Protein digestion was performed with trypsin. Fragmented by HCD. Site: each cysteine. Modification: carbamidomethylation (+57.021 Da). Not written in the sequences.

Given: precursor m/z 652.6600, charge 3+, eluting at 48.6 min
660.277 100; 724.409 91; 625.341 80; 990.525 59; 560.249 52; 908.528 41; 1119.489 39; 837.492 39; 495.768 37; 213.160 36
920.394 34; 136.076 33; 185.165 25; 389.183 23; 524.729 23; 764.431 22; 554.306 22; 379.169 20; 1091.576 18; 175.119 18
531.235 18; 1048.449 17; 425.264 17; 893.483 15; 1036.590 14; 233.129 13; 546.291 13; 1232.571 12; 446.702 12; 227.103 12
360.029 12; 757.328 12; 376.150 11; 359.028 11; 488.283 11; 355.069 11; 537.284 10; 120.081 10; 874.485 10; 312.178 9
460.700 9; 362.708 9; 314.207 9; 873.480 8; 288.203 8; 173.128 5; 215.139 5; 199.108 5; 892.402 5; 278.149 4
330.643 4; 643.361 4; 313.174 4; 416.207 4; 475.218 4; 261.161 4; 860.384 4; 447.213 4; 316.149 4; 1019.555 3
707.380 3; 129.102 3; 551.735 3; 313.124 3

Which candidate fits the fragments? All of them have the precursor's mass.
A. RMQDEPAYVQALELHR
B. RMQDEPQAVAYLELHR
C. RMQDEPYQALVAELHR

The answer is RMQDEPYQALVAELHR, option C. Compare the matched b and y ions: 10 for A, 10 for B and 24 for C.

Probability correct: 90%
Peak annotations: 136.076 = immonium Y, 175.119 = y1, 185.165 = internal-LV-CO, 199.108 = internal-EP-CO, 213.160 = internal-LV, 227.103 = internal-EP, 312.178 = y2, 313.174 = y5^2, 330.643 = b5^2, 362.708 = y6^2, 379.169 = b6^2, 389.183 = internal-PYQ, 416.207 = b3, 425.264 = y3, 460.700 = b7^2, 524.729 = b8^2, 531.235 = b4, 551.735 = b9-NH3^2, 554.306 = y4, 560.249 = b9^2, 625.341 = y5, 660.277 = b5, 707.380 = y6-NH3, 724.409 = y6, 757.328 = b6, 837.492 = y7, 892.402 = a7, 908.528 = y8, 920.394 = b7, 1019.555 = y9-NH3, 1036.590 = y9, 1048.449 = b8, 1119.489 = b9, 1232.571 = b10